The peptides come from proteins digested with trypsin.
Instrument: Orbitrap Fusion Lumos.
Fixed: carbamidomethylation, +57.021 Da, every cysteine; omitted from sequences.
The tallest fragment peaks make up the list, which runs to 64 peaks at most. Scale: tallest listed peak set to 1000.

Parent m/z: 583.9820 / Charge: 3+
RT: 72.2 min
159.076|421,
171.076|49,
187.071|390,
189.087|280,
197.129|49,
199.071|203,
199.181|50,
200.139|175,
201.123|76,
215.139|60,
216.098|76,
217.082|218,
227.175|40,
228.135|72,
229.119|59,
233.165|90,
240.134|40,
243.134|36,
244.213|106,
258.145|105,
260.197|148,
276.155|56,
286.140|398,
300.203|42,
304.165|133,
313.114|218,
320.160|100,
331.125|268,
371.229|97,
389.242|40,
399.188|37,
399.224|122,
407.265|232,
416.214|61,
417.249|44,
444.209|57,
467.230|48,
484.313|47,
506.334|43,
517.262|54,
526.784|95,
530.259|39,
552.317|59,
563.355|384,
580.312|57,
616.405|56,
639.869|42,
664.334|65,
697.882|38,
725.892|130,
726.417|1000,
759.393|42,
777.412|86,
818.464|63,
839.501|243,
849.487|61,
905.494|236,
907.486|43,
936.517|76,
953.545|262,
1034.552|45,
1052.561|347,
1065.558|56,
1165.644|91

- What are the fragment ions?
  276.155 is y2 +EK, 389.242 is y3 +I, 616.405 is y5 +KV, 818.464 is y7 +SD, 905.494 is y8 +S, 1052.561 is y9 +F, 526.784 is y9 2+, 1165.644 is y10 +L, 639.869 is y11 2+ +L, 725.892 is y13 2+ +GD, 187.071 is b2 +GE, 258.145 is y2-H2O, 371.229 is y3-H2O, 1034.552 is y9-H2O, 159.076 is a2, 286.140 is int. LGD, 399.224 is int. LGDL

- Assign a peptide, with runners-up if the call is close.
  GELGDLLFSSDKVIEK
Assignment confidence: firm, 99%

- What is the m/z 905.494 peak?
  For m/z 905.494, the assignment is y8: the last 8 residues (SSDKVIEK), charge 1+.